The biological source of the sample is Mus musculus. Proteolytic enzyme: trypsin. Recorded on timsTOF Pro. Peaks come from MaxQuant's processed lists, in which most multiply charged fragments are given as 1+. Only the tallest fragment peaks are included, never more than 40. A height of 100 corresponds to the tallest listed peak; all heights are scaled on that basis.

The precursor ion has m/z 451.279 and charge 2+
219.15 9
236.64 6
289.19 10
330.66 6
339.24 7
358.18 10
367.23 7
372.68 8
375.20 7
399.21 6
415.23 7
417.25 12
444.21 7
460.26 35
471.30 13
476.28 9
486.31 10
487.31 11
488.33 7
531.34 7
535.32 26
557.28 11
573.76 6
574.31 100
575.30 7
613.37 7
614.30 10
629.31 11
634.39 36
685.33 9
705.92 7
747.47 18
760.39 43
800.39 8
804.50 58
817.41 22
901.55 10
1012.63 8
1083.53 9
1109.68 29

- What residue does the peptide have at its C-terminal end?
  Lysine [K].

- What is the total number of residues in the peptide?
  9 residues.

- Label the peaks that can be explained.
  [(289.19, "y3 +AAK"), (535.32, "y5 +FV"), (634.39, "y6 +V"), (747.47, "y7 +I"), (804.50, "y8 +G"), (367.23, "b4"), (613.37, "b6 +FV"), (339.24, "a4"), (901.55, "p"), (417.25, "int GIVF")]

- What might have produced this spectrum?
  PGIVFVAAK
Conf.: confident, 99%

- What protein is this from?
  Cathepsin D (Ctsd, P18242), residues 184 to 192; the same sequence is also encoded elsewhere (other genes: 1).

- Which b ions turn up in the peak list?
  b4 and b6.

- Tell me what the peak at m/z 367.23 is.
  mz=367.23; ion=b4; description=the first 4 residues (PGIV), charge 1+